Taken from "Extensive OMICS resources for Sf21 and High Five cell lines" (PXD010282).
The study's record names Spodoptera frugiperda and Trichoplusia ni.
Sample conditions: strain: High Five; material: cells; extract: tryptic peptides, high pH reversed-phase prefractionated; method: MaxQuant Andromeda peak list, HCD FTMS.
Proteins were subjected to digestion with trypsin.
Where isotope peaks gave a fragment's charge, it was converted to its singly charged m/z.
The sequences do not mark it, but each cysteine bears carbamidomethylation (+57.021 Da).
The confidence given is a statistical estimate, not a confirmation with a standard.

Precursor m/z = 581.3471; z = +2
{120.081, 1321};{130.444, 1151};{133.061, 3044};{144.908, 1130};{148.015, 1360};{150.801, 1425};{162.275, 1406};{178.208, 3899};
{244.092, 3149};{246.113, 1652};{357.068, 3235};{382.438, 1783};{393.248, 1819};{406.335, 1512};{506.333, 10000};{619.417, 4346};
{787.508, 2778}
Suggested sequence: IPPVVIPALEN
Posterior probability: 0.85
Molecular formula: C55H92N12O15
Theoretical neutral mass: 1160.6805 Da
Error: -0.7 ppm
Explained intensity: 56%
Backbone bonds with an ion: 4 of 10
Peptide ends: one end was not made by the enzyme
Order not shown by the fragments: I1-V5, P7-A8, L9-E10
Matched peaks: 133.06: y1 +N, 506.33: b5, 619.42: b6 +I, 787.51: b8 +PA, 244.09: y2-H2O, 393.25: PPVV internal